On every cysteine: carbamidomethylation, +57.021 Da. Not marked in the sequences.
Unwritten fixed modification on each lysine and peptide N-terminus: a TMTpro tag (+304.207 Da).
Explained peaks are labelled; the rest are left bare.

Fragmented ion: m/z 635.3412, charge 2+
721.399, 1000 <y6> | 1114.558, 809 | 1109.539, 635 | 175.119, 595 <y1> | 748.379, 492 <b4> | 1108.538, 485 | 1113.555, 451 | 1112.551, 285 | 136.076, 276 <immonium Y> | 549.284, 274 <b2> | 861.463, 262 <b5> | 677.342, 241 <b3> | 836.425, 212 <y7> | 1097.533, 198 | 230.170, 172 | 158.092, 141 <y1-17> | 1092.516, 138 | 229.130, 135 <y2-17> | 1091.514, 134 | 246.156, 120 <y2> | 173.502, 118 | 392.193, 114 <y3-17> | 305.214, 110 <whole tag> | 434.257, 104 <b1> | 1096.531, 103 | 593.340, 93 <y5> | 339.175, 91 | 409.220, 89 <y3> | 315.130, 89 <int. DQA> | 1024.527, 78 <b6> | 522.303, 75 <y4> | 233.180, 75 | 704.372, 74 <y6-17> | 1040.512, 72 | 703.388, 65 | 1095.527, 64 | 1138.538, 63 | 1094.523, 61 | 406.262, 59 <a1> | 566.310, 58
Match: EDQALYAR, probability 99%
Calculated mass: 1268.6686 Da
Explained intensity: 53%
Bonds covered: 7 of 7
Protein match: 5-hydroxymethyl-dUMP N-hydrolase (Dnph1, O35820)
Residues: 23-30
Neutral mass: 1268.668 Da

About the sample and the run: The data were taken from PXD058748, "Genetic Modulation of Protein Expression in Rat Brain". The sample comes from Rattus norvegicus. The sample: material: whole brain. Protease: trypsin. MS/MS on Orbitrap Fusion, fragmentation by HCD.